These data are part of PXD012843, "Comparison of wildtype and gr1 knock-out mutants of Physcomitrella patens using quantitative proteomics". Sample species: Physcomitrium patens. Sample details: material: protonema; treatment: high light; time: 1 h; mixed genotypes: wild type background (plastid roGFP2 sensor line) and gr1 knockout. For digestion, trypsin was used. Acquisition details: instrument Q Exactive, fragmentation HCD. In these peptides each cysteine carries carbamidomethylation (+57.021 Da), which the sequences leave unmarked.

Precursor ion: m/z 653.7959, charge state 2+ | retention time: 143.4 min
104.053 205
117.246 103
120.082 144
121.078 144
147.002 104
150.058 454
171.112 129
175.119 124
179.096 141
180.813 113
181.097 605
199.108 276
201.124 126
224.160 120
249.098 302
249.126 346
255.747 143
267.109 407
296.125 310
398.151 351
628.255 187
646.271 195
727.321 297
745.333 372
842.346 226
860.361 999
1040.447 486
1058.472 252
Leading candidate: EHMFTVDPTVM - 99%
Mods: none; Formula: C57H87N13O18S2; Error: +3.0 ppm; Backbone bonds with an ion: 7 of 10; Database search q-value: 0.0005; Termini: one end was not made by the enzyme; Order taken from the database: E1-H2, F4-T5, P8-T9
Assignments: b7 860.361 | int. PT-18 181.097 | b9-18 1040.447 | y1 150.058 | b2 267.109 | b6 745.333 | b3 398.151 | y2 249.126 | b2-18 249.098 | b6-18 727.321 | int. PT 199.108 | b9 1058.472 | b7-18 842.346 | immonium M 104.053 | b5 646.271 | b5-18 628.255 | immonium F 120.082 | int. PT-28 171.112 | int. TV 201.124